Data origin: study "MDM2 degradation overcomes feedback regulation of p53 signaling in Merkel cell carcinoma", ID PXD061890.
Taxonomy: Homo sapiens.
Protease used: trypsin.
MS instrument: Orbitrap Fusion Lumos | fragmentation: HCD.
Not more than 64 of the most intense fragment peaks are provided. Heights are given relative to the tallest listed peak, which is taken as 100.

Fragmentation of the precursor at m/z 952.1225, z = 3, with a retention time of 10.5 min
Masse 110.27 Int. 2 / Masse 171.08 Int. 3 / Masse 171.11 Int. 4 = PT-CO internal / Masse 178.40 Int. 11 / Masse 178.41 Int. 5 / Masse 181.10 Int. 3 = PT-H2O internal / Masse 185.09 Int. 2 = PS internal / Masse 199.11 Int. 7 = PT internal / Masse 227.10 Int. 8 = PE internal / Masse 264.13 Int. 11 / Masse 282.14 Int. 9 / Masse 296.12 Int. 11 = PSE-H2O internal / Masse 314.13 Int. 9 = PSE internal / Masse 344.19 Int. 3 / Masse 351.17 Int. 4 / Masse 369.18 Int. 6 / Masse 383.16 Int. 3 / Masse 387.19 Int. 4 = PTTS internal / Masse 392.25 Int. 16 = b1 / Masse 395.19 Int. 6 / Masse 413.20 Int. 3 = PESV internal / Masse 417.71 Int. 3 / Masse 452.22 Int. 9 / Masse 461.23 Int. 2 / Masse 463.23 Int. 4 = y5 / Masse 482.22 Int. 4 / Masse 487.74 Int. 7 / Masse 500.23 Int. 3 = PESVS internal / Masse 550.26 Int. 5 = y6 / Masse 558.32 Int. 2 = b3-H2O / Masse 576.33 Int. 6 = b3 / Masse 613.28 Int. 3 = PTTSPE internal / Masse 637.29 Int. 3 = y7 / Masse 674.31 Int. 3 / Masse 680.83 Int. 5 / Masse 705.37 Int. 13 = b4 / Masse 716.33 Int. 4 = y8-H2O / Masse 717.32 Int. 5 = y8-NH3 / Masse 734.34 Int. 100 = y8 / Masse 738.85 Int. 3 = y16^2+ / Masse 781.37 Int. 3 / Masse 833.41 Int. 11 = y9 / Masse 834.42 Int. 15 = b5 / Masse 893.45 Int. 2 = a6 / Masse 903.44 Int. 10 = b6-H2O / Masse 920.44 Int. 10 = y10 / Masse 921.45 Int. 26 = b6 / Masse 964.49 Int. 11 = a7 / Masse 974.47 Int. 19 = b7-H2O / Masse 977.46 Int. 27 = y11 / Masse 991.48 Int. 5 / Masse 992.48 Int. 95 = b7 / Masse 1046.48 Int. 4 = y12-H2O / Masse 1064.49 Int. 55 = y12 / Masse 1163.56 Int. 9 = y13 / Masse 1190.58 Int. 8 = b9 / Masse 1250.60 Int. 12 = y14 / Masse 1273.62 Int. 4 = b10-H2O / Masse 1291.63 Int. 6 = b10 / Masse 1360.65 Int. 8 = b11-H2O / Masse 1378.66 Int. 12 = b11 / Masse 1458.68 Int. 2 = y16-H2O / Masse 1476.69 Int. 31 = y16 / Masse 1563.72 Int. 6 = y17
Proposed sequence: [TMTpro]-SPSEESAPTTSPESVSGSVPSSGSSGR 0.99
PTMs: a TMTpro tag on the N-terminus
Theoretical neutral mass: 2853.3437 Da
Matched intensity: 85%
Bonds covered: 19 of 26
Species: Homo sapiens
Observed mass: 2853.346 Da
Order taken from the database: P2-S3, P8-T9, P12-E13, G23-R27